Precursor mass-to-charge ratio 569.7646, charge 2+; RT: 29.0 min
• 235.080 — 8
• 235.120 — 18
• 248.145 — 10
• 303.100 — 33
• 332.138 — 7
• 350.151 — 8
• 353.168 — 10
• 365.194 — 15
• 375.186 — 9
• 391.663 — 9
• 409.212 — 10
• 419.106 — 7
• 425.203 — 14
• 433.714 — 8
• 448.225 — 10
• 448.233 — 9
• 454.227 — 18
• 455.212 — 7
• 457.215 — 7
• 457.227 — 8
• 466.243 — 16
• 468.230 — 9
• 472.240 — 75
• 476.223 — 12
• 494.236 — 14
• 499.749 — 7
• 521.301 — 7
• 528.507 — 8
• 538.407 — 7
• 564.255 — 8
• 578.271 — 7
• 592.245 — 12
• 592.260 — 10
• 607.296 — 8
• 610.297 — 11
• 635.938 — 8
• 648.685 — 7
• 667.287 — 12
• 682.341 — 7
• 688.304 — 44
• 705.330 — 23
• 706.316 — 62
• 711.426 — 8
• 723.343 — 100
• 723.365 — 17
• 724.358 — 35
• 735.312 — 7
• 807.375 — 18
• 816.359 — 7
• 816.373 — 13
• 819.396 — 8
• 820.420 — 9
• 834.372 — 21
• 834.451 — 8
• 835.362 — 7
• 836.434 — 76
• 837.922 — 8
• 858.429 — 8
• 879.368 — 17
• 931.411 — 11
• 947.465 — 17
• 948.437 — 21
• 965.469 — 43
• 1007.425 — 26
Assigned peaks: {"375.186": "y3", "472.240": "y4", "723.343": "y6", "836.434": "y7", "965.469": "y8", "303.100": "b2", "667.287": "b5", "879.368": "b7", "1007.425": "b8", "454.227": "y4-H2O", "455.212": "y4-NH3", "705.330": "y6-H2O", "706.316": "y6-NH3", "353.168": "y6-H2O^2", "819.396": "y7-NH3", "947.465": "y8-H2O", "948.437": "y8-NH3", "235.120": "internal HP", "365.194": "internal INH", "494.236": "internal EINH"}
Call: [Acetyl]-MEINHPDQL (confidence 99%)
Chemical formula: C48H75N13O17S; Monoisotopic mass: 1137.5125 Da; Observed mass: 1137.515 Da; Residues the ladder does not order: N4-H5

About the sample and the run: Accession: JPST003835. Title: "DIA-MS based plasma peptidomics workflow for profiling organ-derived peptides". This one is from Mus musculus. Sample details: material: plasma; extract: endogenous peptide extract. Digestion enzyme: none used. Acquisition was done on timsTOF HT.